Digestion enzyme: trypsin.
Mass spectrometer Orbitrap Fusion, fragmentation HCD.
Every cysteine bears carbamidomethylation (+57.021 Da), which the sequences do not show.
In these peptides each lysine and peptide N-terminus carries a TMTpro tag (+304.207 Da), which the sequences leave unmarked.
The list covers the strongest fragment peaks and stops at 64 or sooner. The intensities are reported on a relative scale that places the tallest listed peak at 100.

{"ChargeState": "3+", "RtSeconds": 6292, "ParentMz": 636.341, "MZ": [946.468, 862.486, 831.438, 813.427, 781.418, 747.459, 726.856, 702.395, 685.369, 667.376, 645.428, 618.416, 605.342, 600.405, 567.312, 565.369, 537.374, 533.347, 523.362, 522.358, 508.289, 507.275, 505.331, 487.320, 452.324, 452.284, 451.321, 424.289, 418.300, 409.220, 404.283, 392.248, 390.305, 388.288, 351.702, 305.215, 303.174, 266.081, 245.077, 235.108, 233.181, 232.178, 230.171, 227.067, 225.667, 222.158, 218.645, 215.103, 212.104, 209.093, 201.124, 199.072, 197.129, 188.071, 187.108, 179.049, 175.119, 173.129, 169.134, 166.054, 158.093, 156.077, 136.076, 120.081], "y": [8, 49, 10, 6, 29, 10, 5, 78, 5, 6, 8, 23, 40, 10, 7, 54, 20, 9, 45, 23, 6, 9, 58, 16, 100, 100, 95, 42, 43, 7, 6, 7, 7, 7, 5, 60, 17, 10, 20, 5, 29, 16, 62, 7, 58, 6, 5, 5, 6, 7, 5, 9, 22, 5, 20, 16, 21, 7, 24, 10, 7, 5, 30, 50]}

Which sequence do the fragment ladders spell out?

The precursor is at m/z 636.341, its charge is 3+, and its neutral mass is 1906.001 Da.

Starting from water plus a proton (19.018), the y series reads from the C-terminus:
y1 175.119: +156.101 = R
y3 409.220: +234.101 = a gap consistent with A + Y, or F + S, or H + P
y4 508.289: +99.069 = V
y5 605.342: +97.053 = P
y6 702.395: +97.053 = P
y7 831.438: +129.043 = E
y8 946.468: +115.030 = D
Intact peptide (MH+) less the final y ion: 960.54 = a gap (residues unknown)

b series, reading in from the N-terminus, initial value a proton (1.007):
b1 418.300: +417.293 = L/I with the terminal +304.21
b2 505.331: +87.031 = S
b3 618.416: +113.085 = L/I
b4 747.459: +129.043 = E
b5 862.486: +115.027 = D

Given the precursor mass, the b ion at 862.486 and the y ion at 946.468 break bonds that are 99.06 apart: V

Partial sequence: LSLEDVDEPPV[234.101]R. L stands for leucine or isoleucine, which have the same mass.

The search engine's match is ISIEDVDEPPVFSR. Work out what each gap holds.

234.101: FS, 234.100 by calculation
Total: 1906.001 Da calculated, 1906.001 Da from the precursor.

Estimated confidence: 99%
Identified fragments: 175.119 is y1, 409.220 is y3, 508.289 is y4, 605.342 is y5, 303.174 is y5^2, 702.395 is y6, 351.702 is y6^2, 831.438 is y7, 946.468 is y8, 418.300 is b1, 505.331 is b2, 618.416 is b3, 747.459 is b4, 862.486 is b5, 158.093 is y1-NH3, 685.369 is y6-NH3, 813.427 is y7-H2O, 487.320 is b2-H2O, 600.405 is b3-H2O, 390.305 is a1, 120.081 is imm F, 305.215 is cleaved tag